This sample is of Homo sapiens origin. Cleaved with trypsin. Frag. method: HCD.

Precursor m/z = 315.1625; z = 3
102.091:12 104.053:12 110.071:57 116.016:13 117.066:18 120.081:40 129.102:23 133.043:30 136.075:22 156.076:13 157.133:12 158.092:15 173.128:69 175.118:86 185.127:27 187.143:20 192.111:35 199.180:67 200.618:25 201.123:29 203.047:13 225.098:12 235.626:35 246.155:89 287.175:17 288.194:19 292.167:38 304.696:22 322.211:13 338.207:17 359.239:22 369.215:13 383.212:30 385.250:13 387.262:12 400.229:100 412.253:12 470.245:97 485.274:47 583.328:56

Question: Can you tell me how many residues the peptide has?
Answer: 8 residues.

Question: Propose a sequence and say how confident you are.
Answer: C[Carbamidomethyl]SLLSHAR, confident

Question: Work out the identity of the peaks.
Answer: imm(H) = 110.071 | a1 = 133.043 | y1-NH3 = 158.092 | internal SL-CO = 173.128 | y1 = 175.118 | y3 2+ = 192.111 | internal SL = 201.123 | internal SH = 225.098 | y4 2+ = 235.626 | y2 = 246.155 | y5 2+ = 292.167 | y3 = 383.212 | y4 = 470.245 | y5 = 583.328

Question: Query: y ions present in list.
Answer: y1, y2, y3, y4 and y5.

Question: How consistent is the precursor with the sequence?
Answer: The deviation from the calculated m/z of 315.1641 is -5.1 ppm.